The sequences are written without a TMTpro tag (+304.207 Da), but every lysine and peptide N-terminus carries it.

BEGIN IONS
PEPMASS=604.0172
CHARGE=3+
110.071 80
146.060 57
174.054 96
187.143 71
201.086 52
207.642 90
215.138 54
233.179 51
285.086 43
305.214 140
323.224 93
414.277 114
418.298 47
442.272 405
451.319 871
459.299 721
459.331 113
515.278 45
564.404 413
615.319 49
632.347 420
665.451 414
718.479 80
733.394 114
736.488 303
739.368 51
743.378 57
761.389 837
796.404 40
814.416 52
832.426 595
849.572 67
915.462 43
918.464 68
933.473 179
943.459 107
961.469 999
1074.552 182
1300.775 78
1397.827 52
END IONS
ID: HW(kyn)EAELATLK
ID confidence: 0.90
Alternative assignments: none
Molecular formula: C70[13C]14H134N16[15N]4O23
Bonds covered: 9 of 9
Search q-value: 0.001
Order not shown by the fragments: none
Fragment ions: y1 (451.319), y2 (564.404), y3 (665.451), y4 (736.488), y5 (849.572), b1 (442.272), b2 (632.347), b3 (761.389), b4 (832.426), b5 (961.469), b6 (1074.552), y4-H2O (718.479), b3-H2O (743.378), b4-H2O (814.416), b5-H2O (943.459), a1 (414.277), a3 (733.394), a5 (933.473), int TL-CO (187.143), int EA (201.086), int TL (215.138), immonium H (110.071), whole tag (305.214)

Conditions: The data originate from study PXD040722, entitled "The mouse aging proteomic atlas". Derived from Mus musculus. Sample details: strain: C57BL/6J; genotype: wild type; mixed in run: ages 6, 15, 24 and 30 months. Enzyme used for proteolysis: trypsin. Data were collected on Orbitrap Fusion Lumos.